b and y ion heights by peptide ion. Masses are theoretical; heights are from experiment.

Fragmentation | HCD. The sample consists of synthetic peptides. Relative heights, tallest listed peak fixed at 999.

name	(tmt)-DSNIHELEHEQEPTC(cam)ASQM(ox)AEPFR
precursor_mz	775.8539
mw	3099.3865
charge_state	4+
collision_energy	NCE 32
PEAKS
> 175.119;80 [y1+]
> 322.187;20 [y2+]
> 345.197;30 [b1+]
> 383.681;20 [y6++]
> 398.711;70 [b5++]
> 419.240;450 [y3+]
> 435.553;20 [b9+++]
> 447.711;10 [y7++]
> 463.232;120 [b6++]
> 478.567;30 [b10+++]
> 491.227;20 [y8++]
> 519.775;50 [b7++]
> 521.253;120 [b11+++]
> 546.272;70 [b3+]
> 548.283;130 [y4+]
> 564.267;330 [b12+++]
> 584.296;100 [b8++]
> 596.618;190 [b13+++]
> 606.760;20 [y10++]
> 619.320;310 [y5+]
> 630.301;90 [b14+++]
> 652.825;140 [b9++]
> 659.356;130 [b4+]
> 683.644;50 [b15+++]
> 705.811;60 [y12++]
> 707.323;30 [b16+++]
> 717.347;260 [b10++]
> 736.334;30 [b17+++]
> 766.355;270 [y6+]
> 779.020;10 [b18+++]
> 781.376;320 [b11++]
> 796.415;50 [b5+]
> 828.032;20 [b19+++]
> 845.897;999 [b12++]
> 894.414;150 [y7+]
> 925.458;70 [b6+]
> 944.947;120 [b14++]
> 981.446;180 [y8+]
> 1024.963;60 [b15++]
> 1038.542;50 [b7+]
> 1052.483;100 [y9+]
> 1060.481;80 [b16++]
> 1103.997;40 [b17++]
> 1167.584;80 [b8+]
> 1168.026;20 [b18++]
> 1212.514;70 [y10+]
> 1304.643;20 [b9+]
> 1313.561;20 [y11+]
> 1410.614;40 [y12+]
> 1433.686;20 [b10+]
> 1690.787;20 [b12+]
$$$$

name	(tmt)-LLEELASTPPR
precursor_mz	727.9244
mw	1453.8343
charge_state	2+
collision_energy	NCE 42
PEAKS
> 175.119;346 [y1+]
> 272.172;120 [y2+]
> 343.254;959 [b1+]
> 369.224;773 [y3+]
> 456.338;400 [b2+]
> 470.272;120 [y4+]
> 557.304;120 [y5+]
> 585.381;453 [b3+]
> 628.341;186 [y6+]
> 714.424;999 [b4+]
> 741.425;333 [y7+]
> 827.508;506 [b5+]
> 870.468;200 [y8+]
> 898.545;386 [b6+]
> 985.577;160 [b7+]
> 999.511;226 [y9+]
> 1086.624;40 [b8+]
> 1112.595;360 [y10+]
$$$$

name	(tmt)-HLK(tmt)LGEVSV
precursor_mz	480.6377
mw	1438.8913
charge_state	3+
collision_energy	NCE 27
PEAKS
> 118.086;110 [y1+]
> 205.118;380 [y2+]
> 304.187;20 [y3+]
> 367.229;30 [b1+]
> 419.289;120 [b3++]
> 475.831;110 [b4++]
> 480.313;200 [b2+]
> 504.342;70 [b5++]
> 568.863;999 [b6++]
> 618.397;849 [b7++]
> 661.913;390 [b8++]
$$$$

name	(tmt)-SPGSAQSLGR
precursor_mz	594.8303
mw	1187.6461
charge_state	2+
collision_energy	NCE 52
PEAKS
> 175.119;999 [y1+]
> 232.140;230 [y2+]
> 317.202;809 [b1+]
> 345.224;160 [y3+]
> 432.257;190 [y4+]
> 471.276;280 [b3+]
> 558.308;789 [b4+]
> 560.315;60 [y5+]
> 629.346;370 [b5+]
> 631.352;100 [y6+]
> 757.404;180 [b6+]
> 775.406;140 [y8+]
> 844.436;50 [b7+]
> 872.458;200 [y9+]
$$$$

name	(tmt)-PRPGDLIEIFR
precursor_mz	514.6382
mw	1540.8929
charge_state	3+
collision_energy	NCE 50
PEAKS
> 175.119;789 [y1+]
> 242.166;70 [b2++]
> 319.203;20 [b4++]
> 322.187;140 [y2+]
> 376.716;999 [b5++]
> 433.258;150 [b6++]
> 435.271;180 [y3+]
> 483.324;30 [b2+]
> 489.800;60 [b7++]
> 554.322;30 [b8++]
> 564.314;160 [y4+]
> 637.398;30 [b4+]
> 677.398;90 [y5+]
> 752.425;350 [b5+]
> 790.482;110 [y6+]
> 865.509;90 [b6+]
> 905.509;30 [y7+]
> 962.531;30 [y8+]
> 978.593;20 [b7+]
> 1059.583;60 [y9+]
> 1107.636;10 [b8+]
$$$$

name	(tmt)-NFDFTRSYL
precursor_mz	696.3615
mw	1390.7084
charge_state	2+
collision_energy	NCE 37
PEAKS
> 132.102;40 [y1+]
> 295.165;130 [y2+]
> 344.213;320 [b1+]
> 382.197;10 [y3+]
> 491.282;130 [b2+]
> 505.766;340 [b6++]
> 538.298;60 [y4+]
> 549.282;100 [b7++]
> 606.308;999 [b3+]
> 630.814;120 [b8++]
> 639.346;130 [y5+]
> 753.377;310 [b4+]
> 786.414;659 [y6+]
> 854.425;150 [b5+]
> 901.441;90 [y7+]
> 1048.510;120 [y8+]
$$$$

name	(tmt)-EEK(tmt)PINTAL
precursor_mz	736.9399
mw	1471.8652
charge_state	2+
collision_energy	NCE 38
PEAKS
> 132.102;30 [y1+]
> 203.139;40 [y2+]
> 359.213;190 [b1+]
> 471.787;160 [b4++]
> 488.255;260 [b2+]
> 528.329;420 [b5++]
> 585.350;999 [b6++]
> 628.366;80 [y6+]
> 635.874;819 [b7++]
> 671.393;549 [b8++]
> 845.513;150 [b3+]
> 942.566;40 [b4+]
> 985.624;60 [y7+]
> 1055.650;40 [b5+]
> 1114.667;90 [y8+]
> 1169.693;40 [b6+]
$$$$

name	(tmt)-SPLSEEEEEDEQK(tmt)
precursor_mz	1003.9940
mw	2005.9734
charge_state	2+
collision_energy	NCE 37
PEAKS
> 317.202;999 [b1+]
> 376.276;539 [y1+]
> 414.255;20 [b2+]
> 504.334;340 [y2+]
> 527.339;250 [b3+]
> 614.371;160 [b4+]
> 633.377;639 [y3+]
> 743.414;190 [b5+]
> 748.404;260 [y4+]
> 845.896;110 [y12++]
> 872.456;180 [b6+]
> 877.446;180 [y5+]
> 1001.499;120 [b7+]
> 1006.489;130 [y6+]
> 1130.542;90 [b8+]
> 1135.532;100 [y7+]
> 1259.584;40 [b9+]
> 1264.574;80 [y8+]
> 1374.611;120 [b10+]
> 1393.617;50 [y9+]
> 1480.649;70 [y10+]
> 1503.654;30 [b11+]
> 1690.786;60 [y12+]
$$$$

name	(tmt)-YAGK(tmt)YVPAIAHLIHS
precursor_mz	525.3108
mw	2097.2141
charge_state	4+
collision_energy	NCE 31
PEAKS
> 106.050;40 [y1+]
> 243.109;130 [y2+]
> 303.672;140 [y5++]
> 339.190;100 [y6++]
> 356.193;70 [y3+]
> 393.234;20 [b1+]
> 395.732;50 [y7++]
> 439.779;480 [b4++]
> 464.271;10 [b2+]
> 469.277;90 [y4+]
> 479.777;150 [y9++]
> 521.310;999 [b5++]
> 543.989;220 [b11+++]
> 570.845;889 [b6++]
> 581.683;200 [b12+++]
> 606.336;150 [y5+]
> 619.371;150 [b7++]
> 654.889;639 [b8++]
> 665.064;20 [b14+++]
> 677.373;130 [y6+]
> 711.431;160 [b9++]
> 746.950;180 [b10++]
> 790.457;40 [y7+]
> 853.501;10 [y14++]
> 861.494;20 [y8+]
> 958.547;60 [y9+]
$$$$

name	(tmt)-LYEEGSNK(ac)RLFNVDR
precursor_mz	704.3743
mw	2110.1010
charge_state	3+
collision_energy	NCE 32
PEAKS
> 175.119;999 [y1+]
> 290.146;40 [y2+]
> 343.254;230 [b1+]
> 389.214;40 [y3+]
> 503.257;100 [y4+]
> 506.318;90 [b2+]
> 545.312;30 [y8++]
> 596.806;80 [b8++]
> 635.360;220 [b3+]
> 650.326;170 [y5+]
> 674.360;400 [y11++]
> 674.857;400 [b9++]
> 731.399;90 [b10++]
> 738.881;190 [y12++]
> 763.410;210 [y6+]
> 764.403;250 [b4+]
> 803.403;80 [y13++]
> 804.933;90 [b11++]
> 821.424;70 [b5+]
> 861.954;180 [b12++]
> 884.934;290 [y14++]
> 908.456;60 [b6+]
> 911.488;90 [b13++]
> 969.002;969 [b14++]
> 1022.499;50 [b7+]
$$$$

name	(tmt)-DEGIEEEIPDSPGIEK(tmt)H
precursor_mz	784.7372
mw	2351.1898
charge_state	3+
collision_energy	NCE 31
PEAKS
> 156.077;320 [y1+]
> 257.171;30 [y2++]
> 321.692;50 [y3++]
> 345.197;80 [b1+]
> 378.234;70 [y4++]
> 406.745;120 [y5++]
> 455.271;889 [y6++]
> 474.240;80 [b2+]
> 498.787;609 [y7++]
> 513.335;230 [y2+]
> 531.261;120 [b3+]
> 556.301;40 [y8++]
> 604.827;949 [y9++]
> 642.377;280 [y3+]
> 644.345;400 [b4+]
> 661.369;80 [y10++]
> 755.461;80 [y4+]
> 773.388;390 [b5+]
> 812.483;140 [y5+]
> 902.430;370 [b6+]
> 909.536;370 [y6+]
> 996.568;150 [y7+]
> 1031.473;999 [b7+]
> 1099.068;40 [b16++]
> 1111.594;60 [y8+]
> 1144.557;490 [b8+]
> 1208.647;470 [y9+]
> 1356.637;80 [b10+]
> 1443.669;30 [b11+]
$$$$

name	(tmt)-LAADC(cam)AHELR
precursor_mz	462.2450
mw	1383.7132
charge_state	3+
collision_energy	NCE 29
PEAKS
> 175.119;160 [y1+]
> 277.656;709 [y4++]
> 288.203;420 [y2+]
> 313.174;180 [y5++]
> 343.254;100 [b1+]
> 393.190;519 [y6++]
> 414.291;260 [b2+]
> 417.246;559 [y3+]
> 450.703;90 [y7++]
> 484.745;280 [b7++]
> 485.328;360 [b3+]
> 486.222;40 [y8++]
> 521.740;130 [y9++]
> 549.266;300 [b8++]
> 554.305;969 [y4+]
> 600.355;999 [b4+]
> 605.808;60 [b9++]
> 625.342;380 [y5+]
> 760.386;310 [b5+]
> 785.372;100 [y6+]
> 831.423;350 [b6+]
> 900.399;60 [y7+]
> 971.436;30 [y8+]
> 1042.474;60 [y9+]
$$$$

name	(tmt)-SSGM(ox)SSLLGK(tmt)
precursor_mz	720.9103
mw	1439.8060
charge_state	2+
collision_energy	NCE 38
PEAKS
> 317.202;446 [b1+]
> 376.276;339 [y1+]
> 404.234;214 [b2+]
> 433.297;999 [y2+]
> 461.256;232 [b3+]
> 546.381;553 [y3+]
> 608.291;54 [b4+]
> 659.465;232 [y4+]
> 695.323;36 [b5+]
> 746.497;464 [y5+]
> 782.355;54 [b6+]
> 833.529;250 [y6+]
> 895.439;71 [b7+]
> 1008.523;36 [b8+]
> 1065.545;18 [b9+]
$$$$

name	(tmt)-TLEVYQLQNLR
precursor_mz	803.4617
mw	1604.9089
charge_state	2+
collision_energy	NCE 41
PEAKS
> 175.119;500 [y1+]
> 288.203;120 [y2+]
> 331.218;470 [b1+]
> 386.227;30 [y6++]
> 402.246;70 [y3+]
> 444.302;250 [b2+]
> 530.305;80 [y4+]
> 573.345;999 [b3+]
> 643.389;80 [y5+]
> 672.413;819 [b4+]
> 771.447;70 [y6+]
> 835.476;340 [b5+]
> 934.510;150 [y7+]
> 963.535;280 [b6+]
> 1033.579;170 [y8+]
> 1076.619;60 [b7+]
> 1162.621;100 [y9+]
> 1204.677;20 [b8+]
> 1275.706;90 [y10+]
> 1431.804;60 [b10+]
$$$$